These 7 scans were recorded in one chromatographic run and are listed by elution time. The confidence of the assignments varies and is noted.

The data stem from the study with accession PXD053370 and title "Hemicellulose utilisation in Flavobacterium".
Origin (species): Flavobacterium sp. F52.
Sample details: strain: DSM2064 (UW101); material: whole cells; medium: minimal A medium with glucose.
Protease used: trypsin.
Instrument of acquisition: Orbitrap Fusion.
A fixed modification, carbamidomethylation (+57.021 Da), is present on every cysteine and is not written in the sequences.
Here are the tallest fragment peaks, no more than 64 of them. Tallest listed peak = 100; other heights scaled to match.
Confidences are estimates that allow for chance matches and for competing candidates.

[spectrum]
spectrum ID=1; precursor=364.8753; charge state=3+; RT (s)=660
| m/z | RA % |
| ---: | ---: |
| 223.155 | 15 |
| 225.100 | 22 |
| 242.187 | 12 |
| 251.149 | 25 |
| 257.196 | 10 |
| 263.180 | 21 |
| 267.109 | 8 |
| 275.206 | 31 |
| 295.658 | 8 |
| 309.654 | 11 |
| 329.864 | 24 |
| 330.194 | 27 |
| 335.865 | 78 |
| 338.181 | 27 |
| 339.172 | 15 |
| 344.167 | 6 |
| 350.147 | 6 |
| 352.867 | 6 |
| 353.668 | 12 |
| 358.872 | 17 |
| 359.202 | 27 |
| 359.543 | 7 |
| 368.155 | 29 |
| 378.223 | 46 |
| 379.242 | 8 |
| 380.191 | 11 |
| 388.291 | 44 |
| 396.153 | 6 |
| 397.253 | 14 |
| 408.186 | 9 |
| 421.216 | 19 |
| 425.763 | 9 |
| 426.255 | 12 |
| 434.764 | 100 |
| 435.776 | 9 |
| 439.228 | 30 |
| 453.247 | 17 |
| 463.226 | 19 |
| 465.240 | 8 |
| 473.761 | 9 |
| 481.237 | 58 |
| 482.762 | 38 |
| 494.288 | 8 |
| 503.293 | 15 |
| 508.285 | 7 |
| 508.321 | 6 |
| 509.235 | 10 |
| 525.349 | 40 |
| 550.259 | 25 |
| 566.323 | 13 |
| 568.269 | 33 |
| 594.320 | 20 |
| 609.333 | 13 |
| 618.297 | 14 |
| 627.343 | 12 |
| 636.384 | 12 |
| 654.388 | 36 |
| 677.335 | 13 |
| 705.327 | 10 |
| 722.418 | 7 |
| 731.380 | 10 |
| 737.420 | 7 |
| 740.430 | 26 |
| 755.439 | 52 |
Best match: SHLTEHLKK
Est. probability: 99%
Runners-up: none
Mods: none
Chemical formula: C48H81N15O14
Calculated mass: 1091.6087 Da
Matched intensity: 73%
Bonds covered: 8 of 8
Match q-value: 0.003
Cleavage: one end was not made by the enzyme
Interpreted peaks:
275.206	y2
388.291	y3
525.349	y4
263.180	y4^2
654.388	y5
755.439	y6
378.223	y6^2
434.764	y7^2
503.293	y8^2
335.865	y8^3
225.100	b2
338.181	b3
439.228	b4
568.269	b5
705.327	b6
473.761	b8^2
257.196	y2-18
508.321	y4-17
636.384	y5-18
737.420	y6-18
425.763	y7-18^2
426.255	y7-17^2
494.288	y8-18^2
421.216	b4-18
550.259	b5-18
344.167	b6-18^2
465.240	b8-17^2
677.335	a6
358.872	p-18^3
359.202	p-17^3
223.155	internal HL-28
242.187	internal LK
251.149	internal HL
267.109	internal EH
350.147	internal TEH-18
368.155	internal TEH
379.242	internal HLK
380.191	internal EHL
481.237	internal HLTE
508.285	internal EHLK

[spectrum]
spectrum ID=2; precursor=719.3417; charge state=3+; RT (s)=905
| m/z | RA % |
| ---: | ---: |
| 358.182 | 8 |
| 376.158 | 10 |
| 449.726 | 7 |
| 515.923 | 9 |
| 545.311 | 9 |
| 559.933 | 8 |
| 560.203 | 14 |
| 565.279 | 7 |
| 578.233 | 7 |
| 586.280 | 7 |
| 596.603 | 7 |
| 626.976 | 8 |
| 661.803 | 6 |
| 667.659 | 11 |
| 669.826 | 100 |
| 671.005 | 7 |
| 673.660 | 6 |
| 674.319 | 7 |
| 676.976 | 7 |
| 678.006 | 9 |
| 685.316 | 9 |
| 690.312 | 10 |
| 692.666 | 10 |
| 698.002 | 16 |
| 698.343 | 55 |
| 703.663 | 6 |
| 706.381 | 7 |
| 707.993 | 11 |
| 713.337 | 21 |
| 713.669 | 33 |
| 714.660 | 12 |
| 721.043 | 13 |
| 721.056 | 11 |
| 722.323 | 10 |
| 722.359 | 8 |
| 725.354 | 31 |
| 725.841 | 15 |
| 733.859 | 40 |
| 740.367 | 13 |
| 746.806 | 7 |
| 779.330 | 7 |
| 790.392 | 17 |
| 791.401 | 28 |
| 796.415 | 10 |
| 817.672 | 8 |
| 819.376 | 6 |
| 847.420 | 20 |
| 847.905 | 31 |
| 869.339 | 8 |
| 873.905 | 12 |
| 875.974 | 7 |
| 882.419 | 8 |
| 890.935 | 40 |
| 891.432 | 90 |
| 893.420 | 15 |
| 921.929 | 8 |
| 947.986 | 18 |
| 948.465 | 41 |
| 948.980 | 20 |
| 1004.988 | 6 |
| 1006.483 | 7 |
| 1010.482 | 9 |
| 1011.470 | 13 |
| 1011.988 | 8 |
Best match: M(ox)N(deam)LSNLQPAEGSTHNQNKR
Est. probability: 85%
Runners-up: something else (prob. 15%)
Mods: oxidation on M1 and deamidation on N2
Chemical formula: C86H142N30O33S
Calculated mass: 2155.0076 Da
Matched intensity: 36%
Bonds covered: 8 of 18
Interpreted peaks:
545.311	y4
796.415	y6
669.826	y12^2
733.859	y13^2
790.392	y14^2
847.420	y15^2
890.935	y16^2
1004.988	y18^2
376.158	b3
690.312	b6
725.354	y13-17^2
882.419	y16-17^2
560.203	b5-17
713.337	p-18^3
713.669	p-17^3

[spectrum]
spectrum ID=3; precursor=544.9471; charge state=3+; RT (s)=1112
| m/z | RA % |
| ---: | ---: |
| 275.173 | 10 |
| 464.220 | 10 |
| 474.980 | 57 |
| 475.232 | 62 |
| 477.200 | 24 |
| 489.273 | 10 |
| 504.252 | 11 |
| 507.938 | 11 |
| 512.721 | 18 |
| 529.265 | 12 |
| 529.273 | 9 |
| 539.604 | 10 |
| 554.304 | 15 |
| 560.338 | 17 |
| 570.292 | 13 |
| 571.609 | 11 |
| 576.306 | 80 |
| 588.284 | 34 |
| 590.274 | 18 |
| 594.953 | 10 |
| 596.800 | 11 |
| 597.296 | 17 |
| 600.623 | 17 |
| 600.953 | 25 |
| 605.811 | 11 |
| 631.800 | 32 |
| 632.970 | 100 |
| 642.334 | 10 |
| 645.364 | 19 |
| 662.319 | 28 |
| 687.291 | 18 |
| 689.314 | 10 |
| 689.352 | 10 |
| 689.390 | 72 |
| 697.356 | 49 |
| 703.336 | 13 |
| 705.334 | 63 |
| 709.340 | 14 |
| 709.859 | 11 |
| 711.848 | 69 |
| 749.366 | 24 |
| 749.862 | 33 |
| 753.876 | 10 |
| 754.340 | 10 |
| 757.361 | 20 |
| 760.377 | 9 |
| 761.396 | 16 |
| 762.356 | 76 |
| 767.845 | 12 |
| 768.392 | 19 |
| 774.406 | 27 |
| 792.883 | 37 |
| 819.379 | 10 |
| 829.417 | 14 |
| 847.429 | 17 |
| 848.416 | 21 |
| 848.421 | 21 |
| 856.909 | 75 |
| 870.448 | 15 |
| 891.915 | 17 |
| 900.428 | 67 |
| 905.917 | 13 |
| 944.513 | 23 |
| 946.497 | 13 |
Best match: PIVMQGHLDMVHQK
Est. probability: 90%
Runners-up: none
Mods: none
Chemical formula: C71H117N21O19S2
Calculated mass: 1631.8276 Da
Matched intensity: 16%
Bonds covered: 9 of 13
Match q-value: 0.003
Interpreted peaks:
275.173	y2
642.334	y5
757.361	y6
870.448	y7
504.252	y8^2
596.800	y10^2
662.319	y11^2
711.848	y12^2
768.392	y13^2
588.284	y10-17^2
703.336	y12-17^2
597.296	y10^2 M+1

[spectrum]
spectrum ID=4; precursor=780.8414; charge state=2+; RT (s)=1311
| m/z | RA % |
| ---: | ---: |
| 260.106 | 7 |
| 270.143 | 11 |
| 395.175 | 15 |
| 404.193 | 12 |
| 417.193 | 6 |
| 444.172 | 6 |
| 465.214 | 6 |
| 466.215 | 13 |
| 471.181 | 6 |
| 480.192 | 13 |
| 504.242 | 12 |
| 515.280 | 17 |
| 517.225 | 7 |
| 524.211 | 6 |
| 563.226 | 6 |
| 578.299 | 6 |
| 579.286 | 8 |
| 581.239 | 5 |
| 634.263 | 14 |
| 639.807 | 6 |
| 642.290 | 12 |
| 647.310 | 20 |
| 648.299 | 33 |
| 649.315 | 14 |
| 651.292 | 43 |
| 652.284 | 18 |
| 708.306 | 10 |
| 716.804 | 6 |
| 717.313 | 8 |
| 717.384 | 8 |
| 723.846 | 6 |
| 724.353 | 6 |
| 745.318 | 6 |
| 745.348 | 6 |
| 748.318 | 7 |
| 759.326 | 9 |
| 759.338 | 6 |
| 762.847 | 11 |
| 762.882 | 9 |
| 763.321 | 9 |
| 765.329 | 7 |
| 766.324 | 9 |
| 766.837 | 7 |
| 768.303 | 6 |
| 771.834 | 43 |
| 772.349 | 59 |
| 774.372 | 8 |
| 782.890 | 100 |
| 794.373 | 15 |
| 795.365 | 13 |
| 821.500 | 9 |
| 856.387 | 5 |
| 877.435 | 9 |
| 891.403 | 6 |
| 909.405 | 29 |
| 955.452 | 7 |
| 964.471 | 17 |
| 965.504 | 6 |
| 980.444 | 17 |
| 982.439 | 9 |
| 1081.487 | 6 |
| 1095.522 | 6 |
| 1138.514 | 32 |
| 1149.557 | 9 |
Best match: AGMYGTANFGSN(deam)NQK
Est. probability: 45%
Runners-up: AGMYGTANFGSNN(deam)QK (prob. 40%); AGMYGTANFGSNNQ(deam)K (prob. 15%)
Interpreted peaks (best match):
504.242	y4
648.299	y6
795.365	y7
909.405	y8
980.444	y9
1081.487	y10
1138.514	y11
651.292	y12^2
716.804	y13^2
745.318	y14^2
260.106	b3
480.192	b5
581.239	b6
652.284	b7
766.324	b8
891.403	y8-18
642.290	y12-18^2
708.306	y13-17^2
563.226	b6-18
634.263	b7-18
748.318	b8-18
771.834	p-18^2

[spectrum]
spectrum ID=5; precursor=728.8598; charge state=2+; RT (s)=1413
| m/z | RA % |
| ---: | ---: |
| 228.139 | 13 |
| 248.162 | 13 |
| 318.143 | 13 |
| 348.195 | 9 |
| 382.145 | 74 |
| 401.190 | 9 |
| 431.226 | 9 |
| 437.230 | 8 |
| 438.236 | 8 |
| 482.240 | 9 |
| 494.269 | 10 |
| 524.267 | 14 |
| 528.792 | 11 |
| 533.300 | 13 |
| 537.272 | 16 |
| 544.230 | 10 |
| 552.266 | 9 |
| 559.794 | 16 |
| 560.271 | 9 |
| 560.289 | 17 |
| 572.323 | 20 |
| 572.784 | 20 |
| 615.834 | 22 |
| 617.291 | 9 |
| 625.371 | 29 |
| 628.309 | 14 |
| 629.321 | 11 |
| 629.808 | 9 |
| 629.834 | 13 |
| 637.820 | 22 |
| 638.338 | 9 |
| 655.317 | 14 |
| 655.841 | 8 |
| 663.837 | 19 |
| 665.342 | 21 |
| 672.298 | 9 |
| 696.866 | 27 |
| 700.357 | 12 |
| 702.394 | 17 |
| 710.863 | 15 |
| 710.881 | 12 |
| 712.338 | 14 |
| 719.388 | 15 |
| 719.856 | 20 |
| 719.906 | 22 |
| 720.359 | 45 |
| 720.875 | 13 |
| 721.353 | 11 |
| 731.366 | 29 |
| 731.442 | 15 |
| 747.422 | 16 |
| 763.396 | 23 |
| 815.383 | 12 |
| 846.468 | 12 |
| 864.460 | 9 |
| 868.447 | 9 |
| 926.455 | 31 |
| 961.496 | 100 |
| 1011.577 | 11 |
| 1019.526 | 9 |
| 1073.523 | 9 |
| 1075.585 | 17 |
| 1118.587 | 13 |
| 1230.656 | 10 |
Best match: M(ox)AYLPPKDFETK as its M+1 isotope
Est. probability: 99%
Runners-up: none
Mods: oxidation on M1
Chemical formula: C67H102N14O20S
Calculated mass: 1454.7116 Da
Matched intensity: 29%
Bonds covered: 6 of 11
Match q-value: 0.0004
Interpreted peaks:
248.162	y2
524.267	y4
864.460	y7
961.496	y8
382.145	b3
655.317	b11^2
528.792	y9-18^2
719.856	p-17^2
348.195	internal AYL
438.236	internal PPKD
720.359	p-17^2 M+1

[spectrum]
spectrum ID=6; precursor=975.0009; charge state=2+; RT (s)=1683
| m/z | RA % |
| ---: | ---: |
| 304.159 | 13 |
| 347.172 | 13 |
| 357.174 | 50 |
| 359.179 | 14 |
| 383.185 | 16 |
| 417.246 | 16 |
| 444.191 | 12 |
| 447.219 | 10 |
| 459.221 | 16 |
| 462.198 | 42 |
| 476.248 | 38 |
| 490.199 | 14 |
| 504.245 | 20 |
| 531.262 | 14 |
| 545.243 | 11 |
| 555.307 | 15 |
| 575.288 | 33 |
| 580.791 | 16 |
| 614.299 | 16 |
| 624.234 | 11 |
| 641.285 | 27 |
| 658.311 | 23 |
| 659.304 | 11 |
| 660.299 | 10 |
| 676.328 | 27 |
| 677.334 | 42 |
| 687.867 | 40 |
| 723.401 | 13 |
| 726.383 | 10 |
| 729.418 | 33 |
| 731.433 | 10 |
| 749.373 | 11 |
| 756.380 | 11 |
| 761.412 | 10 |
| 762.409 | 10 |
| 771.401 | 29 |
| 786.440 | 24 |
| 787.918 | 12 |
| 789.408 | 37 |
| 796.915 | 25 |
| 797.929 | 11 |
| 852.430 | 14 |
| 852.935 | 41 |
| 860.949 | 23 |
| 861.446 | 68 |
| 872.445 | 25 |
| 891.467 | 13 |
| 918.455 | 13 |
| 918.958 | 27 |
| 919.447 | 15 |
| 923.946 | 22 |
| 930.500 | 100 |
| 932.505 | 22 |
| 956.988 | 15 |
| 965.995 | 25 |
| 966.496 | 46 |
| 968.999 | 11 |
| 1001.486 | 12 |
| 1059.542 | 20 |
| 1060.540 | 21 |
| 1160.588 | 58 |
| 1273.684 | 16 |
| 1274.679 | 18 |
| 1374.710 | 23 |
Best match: LN(deam)QFATITEGSGPSKLER
Est. probability: 90%
Runners-up: LNQ(deam)FATITEGSGPSKLER (prob. 10%)
Mods: deamidation on N2
Chemical formula: C84H137N23O30
Calculated mass: 1947.9902 Da
Matched intensity: 65%
Bonds covered: 13 of 17
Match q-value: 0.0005
Interpreted peaks (best match):
304.159	y2
417.246	y3
729.418	y6
786.440	y7
930.500	y9
1059.542	y10
1160.588	y11
580.791	y11^2
1273.684	y12
1374.710	y13
687.867	y13^2
796.915	y15^2
860.949	y16^2
918.455	y17^2
357.174	b3
504.245	b4
575.288	b5
676.328	b6
789.408	b7
787.918	y15-18^2
852.430	y16-17^2
658.311	b6-18
659.304	b6-17
771.401	b7-18
872.445	b8-18
1001.486	b9-18
476.248	a4
761.412	a7
965.995	p-18^2
966.496	p-17^2
347.172	internal QFA
462.198	internal N(deam)QFA
918.958	y17^2 M+1
1060.540	y10 M+1
1274.679	y12 M+1

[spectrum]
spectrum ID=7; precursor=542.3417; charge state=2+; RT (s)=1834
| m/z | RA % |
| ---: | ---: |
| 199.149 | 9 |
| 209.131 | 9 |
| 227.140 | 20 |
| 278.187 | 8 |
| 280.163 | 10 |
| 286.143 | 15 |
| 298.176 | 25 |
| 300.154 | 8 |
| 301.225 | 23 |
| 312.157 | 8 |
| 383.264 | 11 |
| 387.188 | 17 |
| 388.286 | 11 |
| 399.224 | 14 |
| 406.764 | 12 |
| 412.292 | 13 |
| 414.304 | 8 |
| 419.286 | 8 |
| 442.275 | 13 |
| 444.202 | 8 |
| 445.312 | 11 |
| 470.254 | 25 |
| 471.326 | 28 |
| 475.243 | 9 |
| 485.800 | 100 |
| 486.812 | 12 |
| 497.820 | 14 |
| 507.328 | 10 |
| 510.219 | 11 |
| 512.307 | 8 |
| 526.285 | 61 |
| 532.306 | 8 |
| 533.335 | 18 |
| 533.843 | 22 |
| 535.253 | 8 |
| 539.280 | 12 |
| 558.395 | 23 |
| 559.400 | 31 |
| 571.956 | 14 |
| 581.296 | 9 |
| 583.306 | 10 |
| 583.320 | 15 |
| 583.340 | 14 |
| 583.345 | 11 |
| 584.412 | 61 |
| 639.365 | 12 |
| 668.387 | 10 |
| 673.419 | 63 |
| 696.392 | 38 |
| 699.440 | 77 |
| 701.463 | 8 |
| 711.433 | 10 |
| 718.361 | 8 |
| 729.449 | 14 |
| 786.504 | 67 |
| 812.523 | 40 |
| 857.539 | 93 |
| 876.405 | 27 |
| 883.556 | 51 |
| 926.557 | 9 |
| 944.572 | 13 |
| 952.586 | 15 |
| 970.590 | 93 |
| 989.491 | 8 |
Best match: unidentified